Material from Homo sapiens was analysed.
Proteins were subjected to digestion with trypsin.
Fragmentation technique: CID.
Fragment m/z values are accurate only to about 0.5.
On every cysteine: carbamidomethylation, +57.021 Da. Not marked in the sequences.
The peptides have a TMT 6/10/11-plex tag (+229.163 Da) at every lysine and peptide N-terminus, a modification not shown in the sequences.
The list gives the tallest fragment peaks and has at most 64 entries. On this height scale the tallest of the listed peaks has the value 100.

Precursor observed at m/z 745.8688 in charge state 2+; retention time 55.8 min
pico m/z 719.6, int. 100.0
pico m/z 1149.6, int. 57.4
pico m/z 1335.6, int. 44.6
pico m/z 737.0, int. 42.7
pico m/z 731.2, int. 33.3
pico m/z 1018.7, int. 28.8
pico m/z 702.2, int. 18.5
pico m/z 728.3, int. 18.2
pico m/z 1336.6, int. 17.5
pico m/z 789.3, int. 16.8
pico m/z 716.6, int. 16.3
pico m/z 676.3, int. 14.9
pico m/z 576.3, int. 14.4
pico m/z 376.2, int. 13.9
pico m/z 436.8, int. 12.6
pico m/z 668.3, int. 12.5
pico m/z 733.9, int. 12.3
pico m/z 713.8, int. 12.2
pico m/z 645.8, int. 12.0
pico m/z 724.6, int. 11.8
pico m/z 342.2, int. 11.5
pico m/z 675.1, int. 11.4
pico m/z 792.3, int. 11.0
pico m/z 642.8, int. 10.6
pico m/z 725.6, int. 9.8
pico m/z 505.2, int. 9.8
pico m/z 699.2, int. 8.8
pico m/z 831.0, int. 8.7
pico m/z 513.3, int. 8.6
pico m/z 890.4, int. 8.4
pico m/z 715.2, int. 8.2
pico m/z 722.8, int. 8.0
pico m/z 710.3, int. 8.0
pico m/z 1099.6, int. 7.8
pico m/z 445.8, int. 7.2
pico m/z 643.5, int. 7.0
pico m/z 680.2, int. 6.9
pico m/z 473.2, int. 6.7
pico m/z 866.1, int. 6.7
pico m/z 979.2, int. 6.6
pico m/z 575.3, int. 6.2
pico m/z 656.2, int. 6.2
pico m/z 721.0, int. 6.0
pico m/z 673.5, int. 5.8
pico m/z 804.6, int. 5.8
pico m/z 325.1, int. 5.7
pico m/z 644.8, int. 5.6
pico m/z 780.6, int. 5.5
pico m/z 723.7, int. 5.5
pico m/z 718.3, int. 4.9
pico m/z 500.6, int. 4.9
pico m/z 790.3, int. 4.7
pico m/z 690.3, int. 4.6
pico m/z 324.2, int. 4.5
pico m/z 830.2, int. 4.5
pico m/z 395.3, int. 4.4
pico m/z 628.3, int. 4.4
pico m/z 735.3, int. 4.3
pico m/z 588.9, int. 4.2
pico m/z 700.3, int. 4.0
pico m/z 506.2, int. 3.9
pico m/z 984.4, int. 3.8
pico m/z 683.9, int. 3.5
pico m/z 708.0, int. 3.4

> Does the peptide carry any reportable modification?
No reportable modification.

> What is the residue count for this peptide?
10 residues long.

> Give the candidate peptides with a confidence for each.
GPEYLTQMWH (confident, 99%)

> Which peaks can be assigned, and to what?
324.2 (y2-H2O); 325.1 (y2-NH3); 342.2 (y2); 473.2 (y3); 513.3 (b3); 676.3 (b4); 702.2 (y5); 737.0 (parent-H2O++); 789.3 (b5); 790.3 (b5 iso1); 890.4 (b6); 1018.7 (b7); 1149.6 (b8); 1335.6 (b9); 1336.6 (b9 iso1)

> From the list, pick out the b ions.
b3, b4, b5, b6, b7, b8 and b9.

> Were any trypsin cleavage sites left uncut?
The peptide contains none.

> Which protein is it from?
Importin-5 (IPO5, O00410), residues 738 to 747.

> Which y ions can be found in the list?
y2, y3 and y5.